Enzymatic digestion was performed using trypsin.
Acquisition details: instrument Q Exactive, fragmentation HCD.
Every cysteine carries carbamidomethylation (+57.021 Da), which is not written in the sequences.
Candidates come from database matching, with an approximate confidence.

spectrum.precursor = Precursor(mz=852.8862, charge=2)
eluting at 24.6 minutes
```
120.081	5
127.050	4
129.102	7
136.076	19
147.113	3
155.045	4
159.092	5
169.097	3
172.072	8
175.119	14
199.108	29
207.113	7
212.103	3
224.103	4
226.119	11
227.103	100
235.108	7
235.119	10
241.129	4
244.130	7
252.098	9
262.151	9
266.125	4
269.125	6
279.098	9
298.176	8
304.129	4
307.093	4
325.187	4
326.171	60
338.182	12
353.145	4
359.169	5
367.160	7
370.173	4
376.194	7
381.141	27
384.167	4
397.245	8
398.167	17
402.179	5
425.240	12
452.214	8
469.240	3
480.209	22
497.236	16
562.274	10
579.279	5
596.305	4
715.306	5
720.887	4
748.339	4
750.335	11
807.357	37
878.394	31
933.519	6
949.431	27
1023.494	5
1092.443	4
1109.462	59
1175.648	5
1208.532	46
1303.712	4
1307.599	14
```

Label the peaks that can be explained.
y1 = 175.119, y2 = 262.151, y3 = 376.194, y4 = 562.274, y6 = 750.335, y7 = 807.357, y8 = 878.394, y9 = 949.431, y10 = 1109.462, y11 = 1208.532, y12 = 1307.599, b2 = 172.072, b3 = 269.125, b4 = 398.167, b5 = 497.236, b6 = 596.305, y3-NH3 = 359.169, y10-NH3 = 1092.443, b2-NH3 = 155.045, b3-NH3 = 252.098, b4-NH3 = 381.141, b5-NH3 = 480.209, b6-NH3 = 579.279, a3 = 241.129, a4 = 370.173, a5 = 469.240, int(PQ[Deamidated]-CO) = 199.108, int(NP) = 212.103, int(PQ[Deamidated]) = 227.103, int(PQ[Deamidated]V) = 326.171, int(VCAA) = 402.179, int(PQ[Deamidated]VV) = 425.240, Imm-W = 159.092

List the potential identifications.
GNPQ[Deamidated]VVCAAGGMWNSR (confidence 0.95)